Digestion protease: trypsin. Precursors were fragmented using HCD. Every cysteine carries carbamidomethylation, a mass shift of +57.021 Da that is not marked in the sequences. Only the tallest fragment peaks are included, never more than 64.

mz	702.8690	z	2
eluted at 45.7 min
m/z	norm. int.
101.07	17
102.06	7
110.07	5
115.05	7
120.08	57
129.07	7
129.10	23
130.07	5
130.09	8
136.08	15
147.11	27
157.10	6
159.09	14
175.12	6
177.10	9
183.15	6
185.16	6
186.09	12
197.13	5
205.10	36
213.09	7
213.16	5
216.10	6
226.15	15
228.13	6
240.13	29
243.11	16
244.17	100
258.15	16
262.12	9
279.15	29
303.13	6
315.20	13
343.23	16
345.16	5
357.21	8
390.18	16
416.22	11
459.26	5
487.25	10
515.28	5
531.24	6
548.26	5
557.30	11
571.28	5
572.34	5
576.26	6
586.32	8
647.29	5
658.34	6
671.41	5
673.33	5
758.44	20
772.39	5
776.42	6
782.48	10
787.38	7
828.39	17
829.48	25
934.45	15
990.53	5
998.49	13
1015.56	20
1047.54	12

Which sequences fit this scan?
1. FGGQWASTNIVPK [near certain, 99%]

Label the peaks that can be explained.
- y1, 147.11
- y2, 244.17
- y3, 343.23
- y6, 671.41
- y7, 758.44
- y8, 829.48
- y9, 1015.56
- b2, 205.10
- b3, 262.12
- b4, 390.18
- b5, 576.26
- b6, 647.29
- y1-H2O, 129.10
- y1-NH3, 130.09
- y2-H2O, 226.15
- a2, 177.10
- a5, 548.26
- internal-GG, 115.05
- internal-IV-CO, 185.16
- internal-GQ, 186.09
- internal-VP, 197.13
- internal-IV, 213.16
- internal-TN, 216.10
- internal-NI, 228.13
- internal-GGQ, 243.11
- internal-STN, 303.13
- internal-WAS, 345.16
- internal-STNI, 416.22
- immonium Q, 101.07
- immonium F, 120.08
- immonium W, 159.09

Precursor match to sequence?
Error in ppm: +2.6 (calculated m/z 702.8672).

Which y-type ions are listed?
y1, y2, y3, y6, y7, y8 and y9.

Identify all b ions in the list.
b2, b3, b4, b5 and b6.